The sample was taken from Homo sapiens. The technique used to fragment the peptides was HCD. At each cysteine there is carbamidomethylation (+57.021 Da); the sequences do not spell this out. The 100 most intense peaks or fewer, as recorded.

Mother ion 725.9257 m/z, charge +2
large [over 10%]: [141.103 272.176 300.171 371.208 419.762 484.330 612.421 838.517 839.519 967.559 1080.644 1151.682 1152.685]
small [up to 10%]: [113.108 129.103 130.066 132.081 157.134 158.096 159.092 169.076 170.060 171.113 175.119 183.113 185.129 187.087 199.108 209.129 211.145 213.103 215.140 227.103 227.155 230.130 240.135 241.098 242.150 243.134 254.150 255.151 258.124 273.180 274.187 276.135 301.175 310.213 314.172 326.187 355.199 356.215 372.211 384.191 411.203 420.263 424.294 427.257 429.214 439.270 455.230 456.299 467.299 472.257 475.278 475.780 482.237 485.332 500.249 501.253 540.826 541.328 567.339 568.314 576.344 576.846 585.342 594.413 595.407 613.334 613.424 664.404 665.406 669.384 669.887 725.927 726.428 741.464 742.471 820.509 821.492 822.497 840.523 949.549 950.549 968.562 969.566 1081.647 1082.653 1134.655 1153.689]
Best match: LWALEPEKPLVR (very strong)
Precursor error: +1.7 ppm
Bonds covered: 10 of 11
Residues whose order the peaks leave open: P9-L10
Annotated peaks:
157.134 int AL-CO
159.092 W immonium
175.119 y1
185.129 int AL
199.108 int EP-CO
211.145 int PL
215.140 int LE-CO
227.103 int EP
230.130 int WA-CO
243.134 int LE
258.124 int WA
272.176 a2
273.180 a2 M+1
274.187 y2
300.171 b2
301.175 b2 M+1
310.213 int PLV
314.172 int ALE
355.199 int PEK
371.208 b3
372.211 b3 M+1
419.762 y7(2+)
420.263 y7(2+) M+1
467.299 y4-NH3
475.278 y8-H2O(2+)
475.780 y8-H2O(2+) M+1
484.330 y4
485.332 y4 M+1
500.249 int WALE
501.253 int WALE M+1
540.826 y9(2+)
541.328 y9(2+) M+1
567.339 y10-H2O(2+)
576.344 y10(2+)
576.846 y10(2+) M+1
585.342 a5
612.421 y5
613.334 b5
613.424 y5 M+1
664.404 int PEKPLV
665.406 int PEKPLV M+1
669.384 y11(2+)
669.887 y11(2+) M+1
725.927 prec(2+)
726.428 prec(2+) M+1
741.464 y6
742.471 y6 M+1
820.509 y7-H2O
821.492 y7-NH3
822.497 y7-NH3 M+1
838.517 y7
839.519 y7 M+1
840.523 y7 M+2
949.549 y8-H2O
950.549 y8-H2O M+1
967.559 y8
968.562 y8 M+1
969.566 y8 M+2
1080.644 y9
1081.647 y9 M+1
1082.653 y9 M+2
1134.655 y10-NH3
1151.682 y10
1152.685 y10 M+1
1153.689 y10 M+2